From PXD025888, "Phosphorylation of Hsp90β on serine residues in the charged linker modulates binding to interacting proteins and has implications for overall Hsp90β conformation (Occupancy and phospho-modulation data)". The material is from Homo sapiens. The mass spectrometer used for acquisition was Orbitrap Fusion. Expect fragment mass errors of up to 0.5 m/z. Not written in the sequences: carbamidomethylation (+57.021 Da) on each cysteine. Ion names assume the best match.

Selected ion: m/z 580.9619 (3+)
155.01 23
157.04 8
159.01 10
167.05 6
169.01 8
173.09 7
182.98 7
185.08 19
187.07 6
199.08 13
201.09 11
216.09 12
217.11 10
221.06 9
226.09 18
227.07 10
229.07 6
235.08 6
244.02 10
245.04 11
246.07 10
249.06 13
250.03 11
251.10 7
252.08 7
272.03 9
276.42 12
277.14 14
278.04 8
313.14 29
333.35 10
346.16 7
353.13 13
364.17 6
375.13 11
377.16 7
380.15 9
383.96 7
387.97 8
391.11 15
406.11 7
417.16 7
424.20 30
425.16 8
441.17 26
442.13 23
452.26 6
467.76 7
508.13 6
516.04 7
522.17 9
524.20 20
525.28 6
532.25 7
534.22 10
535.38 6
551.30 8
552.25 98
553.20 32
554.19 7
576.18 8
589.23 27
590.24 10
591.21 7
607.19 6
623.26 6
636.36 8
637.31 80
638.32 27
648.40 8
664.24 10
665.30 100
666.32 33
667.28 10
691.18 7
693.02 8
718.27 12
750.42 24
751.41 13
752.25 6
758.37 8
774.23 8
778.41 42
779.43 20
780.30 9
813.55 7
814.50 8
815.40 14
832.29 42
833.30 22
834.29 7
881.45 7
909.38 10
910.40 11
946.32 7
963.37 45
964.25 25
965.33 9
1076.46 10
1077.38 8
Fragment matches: y1 155.01 | y2 226.09 | y3 313.14 | y3(2+) 157.04 | y5 589.23 | y6 718.27 | y7 832.29 | y8 963.37 | y9 1076.46 | b3 353.13 | b4 424.20 | b5 552.25 | b6 665.30 | b6(2+) 333.35 | b7 778.41 | b8 909.38 | b13(2+) 758.37 | y8-17 946.32 | b4-18 406.11 | b5-18 534.22 | a5 524.20 | a6 637.31 | b5 iso1 553.20 | y5 iso1 590.24 | b6 iso1 666.32 | b7 iso1 779.43 | y7 iso1 833.30 | y8 iso1 964.25 | y9 iso1 1077.38
Call: R[Label:13C(6)15N(4)]GEAQLLMNEFESAK[Label:13C(6)15N(2)]
Reliability: confident, 99%
Other contenders: none in contention
Mods: a heavy SILAC label on R1 and a heavy SILAC label on K15 | Precursor mass error: +0.4 ppm | Share of listed intensity explained: 54% | Cleavages seen: 11 of 14 | Species: Homo sapiens | Residues whose order the peaks leave open: R1-E3, F11-E12